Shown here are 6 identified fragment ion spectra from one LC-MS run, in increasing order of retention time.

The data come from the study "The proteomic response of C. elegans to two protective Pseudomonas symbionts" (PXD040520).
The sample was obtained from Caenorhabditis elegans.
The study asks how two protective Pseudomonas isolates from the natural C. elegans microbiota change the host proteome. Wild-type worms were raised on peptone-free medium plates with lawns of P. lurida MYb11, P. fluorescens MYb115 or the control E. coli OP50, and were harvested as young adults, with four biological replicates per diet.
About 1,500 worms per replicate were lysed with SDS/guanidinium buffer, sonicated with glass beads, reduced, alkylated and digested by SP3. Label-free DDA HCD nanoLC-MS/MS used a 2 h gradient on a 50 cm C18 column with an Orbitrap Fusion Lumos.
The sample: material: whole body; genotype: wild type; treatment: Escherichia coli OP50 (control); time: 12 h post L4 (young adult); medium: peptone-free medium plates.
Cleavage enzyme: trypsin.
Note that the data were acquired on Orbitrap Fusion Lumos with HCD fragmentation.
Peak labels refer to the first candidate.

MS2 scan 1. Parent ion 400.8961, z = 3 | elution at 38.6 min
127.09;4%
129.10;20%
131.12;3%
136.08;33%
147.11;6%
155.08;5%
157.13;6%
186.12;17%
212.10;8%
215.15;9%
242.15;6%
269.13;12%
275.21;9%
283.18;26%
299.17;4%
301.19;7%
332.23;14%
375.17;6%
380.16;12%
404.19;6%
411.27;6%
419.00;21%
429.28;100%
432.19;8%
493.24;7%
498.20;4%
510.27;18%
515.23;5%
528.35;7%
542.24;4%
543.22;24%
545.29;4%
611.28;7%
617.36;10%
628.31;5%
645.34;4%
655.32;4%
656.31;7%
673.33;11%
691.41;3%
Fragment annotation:
147.11  y1+
275.21  y2+
332.23  y3+
429.28  y4+
215.15  y4++
528.35  y5+
691.41  y6+
242.15  b2+
299.17  b3+
510.27  b5+
673.33  b6+
129.10  y1-H2O+
411.27  y4-H2O+
493.24  b5-NH3+
655.32  b6-H2O+
656.31  b6-NH3+
645.34  a6+
127.09  internal GP-CO
155.08  internal GP
186.12  internal GK
212.10  internal PN
269.13  internal GPN
283.18  internal PGK
375.17  internal PNY
432.19  internal GPNY
628.31  internal PNYVPG
136.08  immonium Y
Putative peptide: IQGPNYVPGKK
Chance of being right: 0.99
Alternative assignments: none

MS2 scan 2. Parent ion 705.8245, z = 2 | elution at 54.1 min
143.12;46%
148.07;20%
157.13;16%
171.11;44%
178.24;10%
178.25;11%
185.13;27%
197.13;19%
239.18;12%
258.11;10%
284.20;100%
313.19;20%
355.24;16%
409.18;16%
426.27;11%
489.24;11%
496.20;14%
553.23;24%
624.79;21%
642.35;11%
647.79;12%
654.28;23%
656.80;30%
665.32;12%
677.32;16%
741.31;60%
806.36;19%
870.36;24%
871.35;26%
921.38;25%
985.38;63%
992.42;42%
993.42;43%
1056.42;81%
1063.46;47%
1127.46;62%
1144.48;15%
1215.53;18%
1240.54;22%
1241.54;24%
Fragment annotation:
409.18  y3+
496.20  y4+
553.23  y5+
654.28  y6+
741.31  y7+
870.36  y8+
985.38  y9+
1056.42  y10+
1127.46  y11+
1240.54  y12+
677.32  y13++
171.11  b2+
284.20  b3+
355.24  b4+
426.27  b5+
806.36  y8-CH4SO+
921.38  y9-CH4SO+
992.42  y10-CH4SO+
1063.46  y11-CH4SO+
143.12  a2+
157.13  internal LA-CO
185.13  internal LA
258.11  internal AAD
871.35  y8+ isotope
993.42  y10-CH4SO+ isotope
1241.54  y12+ isotope
Putative peptide: GILAADESTGSM[+15.9949]DK
Chance of being right: 0.99
Alternative assignments: none

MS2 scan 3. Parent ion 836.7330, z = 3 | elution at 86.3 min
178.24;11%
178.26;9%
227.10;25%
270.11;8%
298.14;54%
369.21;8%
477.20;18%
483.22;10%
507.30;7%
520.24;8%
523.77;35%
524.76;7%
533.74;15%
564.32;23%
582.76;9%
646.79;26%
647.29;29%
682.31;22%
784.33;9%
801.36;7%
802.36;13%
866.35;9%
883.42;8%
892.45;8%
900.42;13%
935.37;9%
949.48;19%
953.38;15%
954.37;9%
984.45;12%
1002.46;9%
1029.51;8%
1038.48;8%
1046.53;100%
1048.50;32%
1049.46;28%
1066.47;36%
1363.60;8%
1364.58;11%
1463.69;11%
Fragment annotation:
507.30  y4+
564.32  y5+
892.45  y8+
949.48  y9+
1046.53  y10+
523.77  y10++
866.35  b7+
953.38  b8+
477.20  b8++
1066.47  b9+
533.74  b9++
646.79  b11++
1363.60  b12+
682.31  b12++
1029.51  y10-NH3+
298.14  b3-H2O+
935.37  b8-H2O+
227.10  internal PE
270.11  internal PGD
483.22  internal PGDNV
647.29  b11++ isotope
Putative peptide: SVEM[+15.9949]HHESLPEAVPGDNVGFNVK
Chance of being right: 0.90
Alternative assignments: none

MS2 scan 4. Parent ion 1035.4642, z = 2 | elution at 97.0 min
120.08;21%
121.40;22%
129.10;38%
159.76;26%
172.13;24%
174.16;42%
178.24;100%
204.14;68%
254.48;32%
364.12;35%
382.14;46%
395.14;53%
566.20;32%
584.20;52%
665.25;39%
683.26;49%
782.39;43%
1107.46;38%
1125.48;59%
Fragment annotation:
204.14  y2+
782.39  y7+
382.14  b3+
584.20  b5+
683.26  b6+
1125.48  b10+
129.10  y1-H2O+
364.12  b3-H2O+
665.25  b6-H2O+
395.14  internal YAC[+57.0215]
Putative peptide: EDHSDVSNQLYAC[+57.0215]YAIGK
Chance of being right: 0.90
Alternative assignments: none

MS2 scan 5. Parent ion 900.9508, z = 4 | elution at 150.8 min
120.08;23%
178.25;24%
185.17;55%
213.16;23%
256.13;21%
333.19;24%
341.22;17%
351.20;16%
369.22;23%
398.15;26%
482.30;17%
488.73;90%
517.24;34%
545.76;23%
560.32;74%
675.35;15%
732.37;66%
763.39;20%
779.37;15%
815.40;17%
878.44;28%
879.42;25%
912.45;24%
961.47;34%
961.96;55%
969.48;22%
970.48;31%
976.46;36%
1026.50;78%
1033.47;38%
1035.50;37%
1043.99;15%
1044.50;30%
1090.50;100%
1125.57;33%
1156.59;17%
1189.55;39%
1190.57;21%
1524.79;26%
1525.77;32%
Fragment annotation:
333.19  y3+
560.32  y6+
675.35  y7+
732.37  y8+
976.46  y10+
488.73  y10++
1033.47  y11+
517.24  y11++
1090.50  y12+
545.76  y12++
213.16  b2+
815.40  y9-CH4SO+
912.45  y10-CH4SO+
969.48  y11-CH4SO+
1026.50  y12-CH4SO+
1125.57  y13-CH4SO+
185.17  a2+
256.13  internal PAS
369.22  internal IPAS
482.30  internal PASLL
120.08  immonium F
Putative peptide: VIPASLLDESTVFHINPC[+57.0215]GTFIVGGPM[+15.9949]GDAGVTGR
Chance of being right: 0.90
Alternative assignments: none

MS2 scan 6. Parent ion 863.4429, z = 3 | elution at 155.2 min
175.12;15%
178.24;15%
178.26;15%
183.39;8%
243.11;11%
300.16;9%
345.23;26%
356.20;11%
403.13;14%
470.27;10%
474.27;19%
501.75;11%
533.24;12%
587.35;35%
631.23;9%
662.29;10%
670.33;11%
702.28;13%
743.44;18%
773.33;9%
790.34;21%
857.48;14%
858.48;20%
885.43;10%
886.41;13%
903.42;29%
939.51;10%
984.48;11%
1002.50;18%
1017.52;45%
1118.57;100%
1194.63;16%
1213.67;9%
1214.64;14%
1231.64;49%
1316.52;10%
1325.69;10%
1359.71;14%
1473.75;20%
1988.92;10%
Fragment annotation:
175.12  y1+
345.23  y3+
474.27  y4+
587.35  y5+
743.44  y7+
857.48  y8+
1017.52  y9+
1118.57  y10+
1231.64  y11+
1359.71  y12+
1473.75  y13+
533.24  b5+
790.34  b8+
903.42  b9+
1002.50  b10+
1214.64  y11-NH3+
403.13  b4-NH3+
631.23  b6-NH3+
702.28  b7-NH3+
886.41  b9-NH3+
984.48  b10-H2O+
243.11  internal NQ
300.16  internal IDA
356.20  internal LNQ
Putative peptide: QSGM[+15.9949]IDAALVLNQLTC[+57.0215]NGVLEGIR
Chance of being right: 0.99
Alternative assignments: none